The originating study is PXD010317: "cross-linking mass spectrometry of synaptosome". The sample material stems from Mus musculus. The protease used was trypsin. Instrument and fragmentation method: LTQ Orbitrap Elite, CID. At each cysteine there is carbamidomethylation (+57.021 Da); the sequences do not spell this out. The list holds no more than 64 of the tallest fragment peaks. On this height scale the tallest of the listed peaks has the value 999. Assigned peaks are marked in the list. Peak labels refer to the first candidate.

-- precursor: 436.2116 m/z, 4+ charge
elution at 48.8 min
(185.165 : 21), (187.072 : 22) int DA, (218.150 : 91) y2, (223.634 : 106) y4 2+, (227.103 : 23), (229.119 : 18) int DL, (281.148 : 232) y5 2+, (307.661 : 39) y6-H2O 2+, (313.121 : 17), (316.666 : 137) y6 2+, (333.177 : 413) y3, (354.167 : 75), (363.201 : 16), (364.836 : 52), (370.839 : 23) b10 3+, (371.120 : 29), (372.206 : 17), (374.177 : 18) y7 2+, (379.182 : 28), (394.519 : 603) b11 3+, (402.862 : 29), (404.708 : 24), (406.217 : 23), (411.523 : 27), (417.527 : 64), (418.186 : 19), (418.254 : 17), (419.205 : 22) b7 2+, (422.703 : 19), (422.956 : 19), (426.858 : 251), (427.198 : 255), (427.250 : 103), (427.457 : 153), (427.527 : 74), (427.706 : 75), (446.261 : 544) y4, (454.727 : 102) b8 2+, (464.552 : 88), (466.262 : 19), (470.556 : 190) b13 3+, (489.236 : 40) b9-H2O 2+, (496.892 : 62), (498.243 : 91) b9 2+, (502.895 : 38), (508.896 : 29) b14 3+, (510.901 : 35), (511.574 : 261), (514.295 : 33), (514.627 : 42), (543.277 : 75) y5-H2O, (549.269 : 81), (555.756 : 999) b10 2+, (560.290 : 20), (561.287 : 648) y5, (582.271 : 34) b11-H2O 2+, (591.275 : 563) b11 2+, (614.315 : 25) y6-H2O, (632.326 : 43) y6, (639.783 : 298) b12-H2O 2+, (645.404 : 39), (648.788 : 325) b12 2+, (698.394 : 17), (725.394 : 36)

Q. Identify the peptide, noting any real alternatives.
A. KEDEHVVASDADLDAK
ID confidence: 99%

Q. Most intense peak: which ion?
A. The identity of the m/z 555.756 peak is b10 2+: the first 10 residues (KEDEHVVASD), charge 2+.